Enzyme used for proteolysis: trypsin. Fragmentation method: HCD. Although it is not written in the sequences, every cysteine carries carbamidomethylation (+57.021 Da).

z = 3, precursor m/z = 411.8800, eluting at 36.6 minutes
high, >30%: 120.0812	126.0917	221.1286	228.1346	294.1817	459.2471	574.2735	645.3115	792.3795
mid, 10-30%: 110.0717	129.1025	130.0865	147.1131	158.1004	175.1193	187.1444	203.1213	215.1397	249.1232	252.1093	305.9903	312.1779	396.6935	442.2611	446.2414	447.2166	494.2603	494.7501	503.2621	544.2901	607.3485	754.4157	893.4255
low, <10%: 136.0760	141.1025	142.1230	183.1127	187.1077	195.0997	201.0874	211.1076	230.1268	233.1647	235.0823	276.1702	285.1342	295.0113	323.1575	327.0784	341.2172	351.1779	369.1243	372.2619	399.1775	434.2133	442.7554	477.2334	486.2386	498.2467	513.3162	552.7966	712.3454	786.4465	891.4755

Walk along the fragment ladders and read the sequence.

The 3+ precursor at m/z 411.8800 corresponds to a neutral mass of 1232.618 Da.

y ladder, read from the C-terminal end, beginning with water plus a proton (19.018):
y1 175.1193: +156.1015 = R
y2 312.1779: +137.0586 = H
y3 459.2471: +147.0692 = F
y4 574.2735: +115.0264 = D
y5 645.3115: +71.0380 = A
y6 792.3795: +147.0680 = F
y7 893.4255: +101.0460 = T
From the last y ion to the intact peptide (MH+): 340.20 = a gap (residues unknown)

b ladder (N-terminus first), start = proton (1.007):
b2 228.1346: +227.1273 = a mass that would fit A + R, or L/I + N, or Q + V
b3 341.2172: +113.0826 = L/I
b4 442.2611: +101.0439 = T

Partial sequence: [gap 227.1273]LTFADFHR. Mass does not tell L from I, so L stands for either.

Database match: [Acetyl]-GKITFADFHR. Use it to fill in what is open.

[Acetyl]-GK accounts for the 227.1273 gap (calc. 227.127).
Its calculated mass is 1232.630 Da, and the precursor gives 1232.618.

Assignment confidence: 90%
Peak assignments: 110.0717 imm. H, 120.0812 imm. F, 175.1193 y1, 187.1444 int(IT-CO), 211.1076 b2-NH3, 215.1397 int(IT), 221.1286 int(TF-CO), 228.1346 b2, 230.1268 y3^2, 249.1232 int(TF), 285.1342 int(FH), 312.1779 y2, 323.1575 y5^2, 341.2172 b3, 396.6935 y6^2, 442.2611 b4, 447.2166 y7^2, 459.2471 y3, 494.7501 y8-H2O^2, 574.2735 y4, 645.3115 y5, 792.3795 y6, 893.4255 y7